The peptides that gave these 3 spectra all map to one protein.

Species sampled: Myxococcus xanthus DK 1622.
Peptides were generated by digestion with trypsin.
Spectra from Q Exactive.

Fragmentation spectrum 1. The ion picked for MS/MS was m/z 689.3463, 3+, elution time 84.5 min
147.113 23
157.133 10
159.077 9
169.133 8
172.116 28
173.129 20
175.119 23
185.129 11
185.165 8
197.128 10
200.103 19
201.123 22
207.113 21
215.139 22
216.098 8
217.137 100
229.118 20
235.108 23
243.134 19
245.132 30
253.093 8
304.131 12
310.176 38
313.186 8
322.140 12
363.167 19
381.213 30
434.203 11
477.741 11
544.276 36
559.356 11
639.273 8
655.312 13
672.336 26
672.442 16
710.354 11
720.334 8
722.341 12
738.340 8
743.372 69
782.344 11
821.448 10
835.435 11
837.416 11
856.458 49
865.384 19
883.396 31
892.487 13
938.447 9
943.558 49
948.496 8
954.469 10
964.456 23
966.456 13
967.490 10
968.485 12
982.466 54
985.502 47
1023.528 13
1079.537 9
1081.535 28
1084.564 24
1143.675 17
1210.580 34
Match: MLEGVHDTVVELAQYAYK, 99%
Peak annotations: y1 = 147.11, internal-LA-CO = 157.13, internal-TV-CO = 173.13, internal-LA = 185.13, internal-AQ = 200.10, internal-TV = 201.12, internal-YA-CO = 207.11, internal-LE-CO = 215.14, a2 = 217.14, internal-VE = 229.12, internal-YA = 235.11, internal-LE = 243.13, b2 = 245.13, internal-HD = 253.09, y2 = 310.18, internal-LAQ = 313.19, internal-AQY = 363.17, y3 = 381.21, internal-AQYA = 434.20, y4 = 544.28, y5-NH3 = 655.31, y5 = 672.34, y6 = 743.37, b7 = 782.34, y7 = 856.46, b8-H2O = 865.38, b8 = 883.40, a9 = 954.47, b9-H2O = 964.46, y8-H2O = 967.49, b9 = 982.47, y8 = 985.50, b10 = 1081.54, y9 = 1084.56, b11 = 1210.58

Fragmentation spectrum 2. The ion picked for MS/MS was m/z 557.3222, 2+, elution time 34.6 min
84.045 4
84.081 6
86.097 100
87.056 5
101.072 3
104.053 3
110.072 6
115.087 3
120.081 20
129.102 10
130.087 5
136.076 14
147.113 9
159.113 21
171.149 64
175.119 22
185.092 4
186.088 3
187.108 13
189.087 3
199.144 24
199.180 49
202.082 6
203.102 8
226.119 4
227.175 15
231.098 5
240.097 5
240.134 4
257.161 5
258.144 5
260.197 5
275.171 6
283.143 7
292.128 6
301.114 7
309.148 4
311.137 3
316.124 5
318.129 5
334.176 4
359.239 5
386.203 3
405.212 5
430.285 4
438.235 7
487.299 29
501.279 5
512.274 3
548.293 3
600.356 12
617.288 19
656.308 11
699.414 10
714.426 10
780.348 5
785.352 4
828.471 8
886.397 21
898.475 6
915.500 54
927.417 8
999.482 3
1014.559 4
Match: VVSNNLGAAIR, 99%
Peak annotations: immonium L/I = 86.10, immonium N = 87.06, internal-VS-CO = 159.11, a2 = 171.15, y1 = 175.12, internal-VS = 187.11, b2 = 199.14, internal-SN = 202.08, internal-SNN = 316.12, y3 = 359.24, y5 = 487.30, y7 = 714.43, y8 = 828.47, y9-NH3 = 898.48, y9 = 915.50
Likely also present: LLTESMYQK (2+), giving y1 = 147.11, b2 = 227.18, y2 = 275.17, y3 = 438.24, y5 = 656.31, y6 = 785.35, y7 = 886.40, y8 = 999.48

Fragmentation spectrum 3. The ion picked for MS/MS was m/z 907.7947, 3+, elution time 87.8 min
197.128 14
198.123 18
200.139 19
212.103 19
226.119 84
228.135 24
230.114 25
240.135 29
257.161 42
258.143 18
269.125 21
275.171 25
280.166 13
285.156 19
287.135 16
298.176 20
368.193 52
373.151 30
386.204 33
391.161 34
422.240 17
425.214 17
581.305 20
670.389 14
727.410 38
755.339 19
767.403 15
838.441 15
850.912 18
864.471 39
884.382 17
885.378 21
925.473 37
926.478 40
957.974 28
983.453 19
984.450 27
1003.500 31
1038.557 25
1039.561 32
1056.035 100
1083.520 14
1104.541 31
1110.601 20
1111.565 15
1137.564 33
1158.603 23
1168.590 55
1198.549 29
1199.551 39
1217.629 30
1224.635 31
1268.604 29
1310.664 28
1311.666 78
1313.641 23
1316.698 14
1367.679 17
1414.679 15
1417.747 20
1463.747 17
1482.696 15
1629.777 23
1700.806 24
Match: VGTQPQPVTIAFDVMGTDHGPAEVVR, 99%
Peak annotations: internal-GPA = 226.12, b3-H2O = 240.14, y2-NH3 = 257.16, b3 = 258.14, internal-GTQ-H2O = 269.13, internal-PVT-H2O = 280.17, internal-GTQ = 287.14, internal-PVT = 298.18, b4-H2O = 368.19, b4 = 386.20, internal-PQPV = 422.24, y6 = 670.39, y7 = 727.41, y16++ = 850.91, y8 = 864.47, y18++ = 957.97, y20++ = 1056.04, y11 = 1137.56, y22++ = 1168.59, y12 = 1268.60, y25++ = 1311.67, y13 = 1367.68, y14 = 1482.70, y15 = 1629.78, y16 = 1700.81

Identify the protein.
Phosphate acyltransferase (plsX, Q1D9B1).

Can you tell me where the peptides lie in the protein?
VGTQPQPVTIAFDVMGTDHGPAEVVR (2-27), MLEGVHDTVVELAQYAYK (251-268), VVSNNLGAAIR (330-340).

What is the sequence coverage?
55 of 345 residues (16%).